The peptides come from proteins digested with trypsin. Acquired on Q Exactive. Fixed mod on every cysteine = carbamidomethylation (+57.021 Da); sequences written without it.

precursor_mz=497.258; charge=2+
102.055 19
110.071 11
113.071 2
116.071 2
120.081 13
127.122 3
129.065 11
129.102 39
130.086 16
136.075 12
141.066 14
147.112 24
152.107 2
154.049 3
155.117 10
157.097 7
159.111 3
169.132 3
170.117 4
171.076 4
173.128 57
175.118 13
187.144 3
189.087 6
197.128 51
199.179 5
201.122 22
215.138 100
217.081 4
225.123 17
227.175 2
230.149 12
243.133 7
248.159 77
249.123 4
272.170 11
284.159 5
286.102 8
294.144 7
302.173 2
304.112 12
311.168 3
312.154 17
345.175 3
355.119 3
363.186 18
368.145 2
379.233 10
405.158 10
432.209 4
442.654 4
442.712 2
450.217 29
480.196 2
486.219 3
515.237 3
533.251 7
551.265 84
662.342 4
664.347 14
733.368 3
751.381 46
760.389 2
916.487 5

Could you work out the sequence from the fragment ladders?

The 2+ precursor at m/z 497.258 corresponds to a neutral mass of 992.501 Da.

y ladder, read from the C-terminal end, beginning with water plus a proton (19.018):
y1 147.112: +128.094 = K
y2 248.159: +101.047 = T
y3 363.186: +115.027 = D
y4 450.217: +87.031 = S
y5 551.265: +101.048 = T
y6 664.347: +113.082 = L/I
y7 751.381: +87.034 = S
Step from the last y ion to MH+: 242.13 = maybe E + L/I, or K + N; order not shown

Together the steps give <gap 242.13>SLTSDTK, with each open stretch written as its mass. Each L may be isoleucine.

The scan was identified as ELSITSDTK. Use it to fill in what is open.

- EL: calculated 242.127, observed 242.13
Its calculated mass is 992.503 Da, and the precursor gives 992.501.

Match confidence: 0.99
Annotated peaks: y1 (147.11), y2 (248.16), y3 (363.19), y4 (450.22), y5 (551.27), y6 (664.35), y7 (751.38), b2 (243.13), y1-H2O (129.10), y1-NH3 (130.09), y2-H2O (230.15), y3-H2O (345.18), y4-H2O (432.21), y5-H2O (533.25), y7-H2O (733.37), b2-H2O (225.12), b3-H2O (312.15), a1 (102.06), a2 (215.14), a3 (302.17), internal TS-H2O (171.08), internal LS-CO (173.13), internal TS (189.09), internal LS (201.12), internal DT (217.08), internal TSD-H2O (286.10), internal TSD (304.11), internal TSDT (405.16)